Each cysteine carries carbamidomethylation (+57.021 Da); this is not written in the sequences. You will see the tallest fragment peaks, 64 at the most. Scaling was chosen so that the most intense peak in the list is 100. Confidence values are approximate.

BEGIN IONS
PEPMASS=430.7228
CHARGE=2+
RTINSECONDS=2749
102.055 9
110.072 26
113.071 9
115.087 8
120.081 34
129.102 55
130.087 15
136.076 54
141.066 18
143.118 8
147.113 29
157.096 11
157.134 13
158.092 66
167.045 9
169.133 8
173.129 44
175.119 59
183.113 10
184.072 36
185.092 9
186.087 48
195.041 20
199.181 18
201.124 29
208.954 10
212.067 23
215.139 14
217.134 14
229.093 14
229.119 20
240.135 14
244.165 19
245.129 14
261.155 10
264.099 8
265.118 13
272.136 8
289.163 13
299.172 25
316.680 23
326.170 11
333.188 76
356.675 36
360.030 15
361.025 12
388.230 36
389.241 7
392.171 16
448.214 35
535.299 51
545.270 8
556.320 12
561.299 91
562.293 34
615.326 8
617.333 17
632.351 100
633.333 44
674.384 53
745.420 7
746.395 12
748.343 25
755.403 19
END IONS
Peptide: NNPFVNR - 0.99
Chemical formula: C37H57N13O11; Mass error: +1.2 ppm; Explained intensity: 28%; Backbone bonds with an ion: 6 of 6; Stretches of unproven order: none
Fragment assignments: [(175.119, "y1"), (289.163, "y2"), (388.230, "y3"), (535.299, "y4"), (632.351, "y5"), (316.680, "y5(2+)"), (746.395, "y6"), (229.093, "b2"), (158.092, "y1-NH3"), (272.136, "y2-NH3"), (615.326, "y5-NH3"), (212.067, "b2-NH3"), (120.081, "immonium F")]

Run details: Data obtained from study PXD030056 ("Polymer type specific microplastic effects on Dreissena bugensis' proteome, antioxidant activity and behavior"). Sample origin: Dreissena rostriformis bugensis. Experimental condition: material: digestive gland. Cleavage enzyme: trypsin. Instrument of acquisition: Q Exactive HF-X.